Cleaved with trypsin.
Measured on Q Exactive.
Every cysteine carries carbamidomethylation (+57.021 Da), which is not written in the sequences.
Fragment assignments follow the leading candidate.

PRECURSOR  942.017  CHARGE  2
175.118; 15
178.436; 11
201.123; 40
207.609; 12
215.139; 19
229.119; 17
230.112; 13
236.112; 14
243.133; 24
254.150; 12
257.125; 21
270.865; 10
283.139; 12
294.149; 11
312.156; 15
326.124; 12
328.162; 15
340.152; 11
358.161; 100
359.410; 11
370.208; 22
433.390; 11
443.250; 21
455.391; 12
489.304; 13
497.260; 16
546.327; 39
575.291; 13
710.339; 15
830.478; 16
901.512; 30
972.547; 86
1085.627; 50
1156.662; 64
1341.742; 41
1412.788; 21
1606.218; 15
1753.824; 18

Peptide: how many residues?
It has 19 residues.

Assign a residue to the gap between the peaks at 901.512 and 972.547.
A gap of 71.035 fits alanine (A), residue mass 71.037.

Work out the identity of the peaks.
b3 at 358.161 | y10 at 972.547 | y12 at 1156.662 | y11 at 1085.627 | y14 at 1341.742 | y2-NH3 at 201.123 | y5 at 546.327 | y9 at 901.512 | b2 at 243.133 | int IANA at 370.208 | int ANA at 257.125 | y15 at 1412.788 | a2 at 215.139 | int DI at 229.119 | y8 at 830.478 | b7-NH3 at 710.339 | int ANAA at 328.162 | int TQ at 230.112 | b3-H2O at 340.152

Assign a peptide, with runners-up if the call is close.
{"LEDIANAALAANAVTQVAK": "99%"}

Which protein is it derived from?
Sec1 family domain-containing protein 1 (Scfd1, Q62991), residues 122 to 140.

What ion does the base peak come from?
m/z 358.161 corresponds to b3, i.e. the first 3 residues (LED), charge 1+.